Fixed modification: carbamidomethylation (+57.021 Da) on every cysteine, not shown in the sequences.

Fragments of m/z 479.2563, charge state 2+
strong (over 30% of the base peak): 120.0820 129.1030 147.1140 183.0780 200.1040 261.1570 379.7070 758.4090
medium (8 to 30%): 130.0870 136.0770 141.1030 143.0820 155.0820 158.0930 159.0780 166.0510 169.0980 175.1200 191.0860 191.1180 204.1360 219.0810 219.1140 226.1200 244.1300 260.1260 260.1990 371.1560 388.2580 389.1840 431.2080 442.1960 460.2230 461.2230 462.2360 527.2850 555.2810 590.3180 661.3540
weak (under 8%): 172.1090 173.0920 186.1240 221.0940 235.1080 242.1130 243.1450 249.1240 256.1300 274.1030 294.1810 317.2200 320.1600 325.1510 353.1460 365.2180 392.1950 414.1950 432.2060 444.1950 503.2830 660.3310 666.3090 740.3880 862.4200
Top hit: AQPASDALGK (0.99)
PTMs: none; Formula: C40H68N12O15; Share of listed intensity explained: 48%; Cleavages seen: 8 of 9; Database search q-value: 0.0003; Neutral mass: 956.498 Da
Fragment matches: {"y1-H2O": 129.1030, "y1-NH3": 130.0870, "y1": 147.1140, "a2": 172.1090, "b2-NH3": 183.0780, "y2-H2O": 186.1240, "b2": 200.1040, "y2": 204.1360, "PAS internal": 256.1300, "ASD internal": 274.1030, "y3": 317.2200, "PASD internal": 371.1560, "y8^2": 379.7070, "y4": 388.2580, "PASDA internal": 442.1960, "y5": 503.2830, "PASDAL internal": 555.2810, "y6": 590.3180, "y7": 661.3540, "y8": 758.4090}

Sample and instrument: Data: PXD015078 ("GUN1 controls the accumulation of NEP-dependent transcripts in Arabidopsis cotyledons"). Sample from Arabidopsis thaliana. Recorded for this sample: strain: Col-0; genotype: wild type; material: seedlings (cotyledons); treatment: lincomycin; time: 6 days after sowing; extract: soluble protein fraction. Digestion enzyme: trypsin. Measurements were performed with Q Exactive as the instrument.